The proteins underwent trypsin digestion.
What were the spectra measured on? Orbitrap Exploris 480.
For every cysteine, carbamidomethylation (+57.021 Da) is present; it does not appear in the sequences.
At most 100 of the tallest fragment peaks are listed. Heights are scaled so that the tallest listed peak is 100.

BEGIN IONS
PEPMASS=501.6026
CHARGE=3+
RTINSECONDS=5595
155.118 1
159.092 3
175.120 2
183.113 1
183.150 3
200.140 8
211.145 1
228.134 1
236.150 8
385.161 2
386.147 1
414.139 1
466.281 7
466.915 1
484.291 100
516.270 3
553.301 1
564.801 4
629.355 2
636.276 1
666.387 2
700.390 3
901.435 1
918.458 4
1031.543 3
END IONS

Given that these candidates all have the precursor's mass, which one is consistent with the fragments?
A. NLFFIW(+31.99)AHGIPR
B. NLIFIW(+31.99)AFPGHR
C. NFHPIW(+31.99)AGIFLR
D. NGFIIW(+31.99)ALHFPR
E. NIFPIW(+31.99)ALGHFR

E
Matched b and y ions: 3 for A, 2 for B, 1 for C, 1 for D and 8 for E.

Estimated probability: 90%
Peak assignments: 200.14 a2; 918.46 y7; 564.80 y9++; 516.27 y4; 1031.54 y8; 159.09 immonium W; 700.39 y6; 175.12 y1; 629.36 y5; 901.44 y7-NH3; 228.13 b2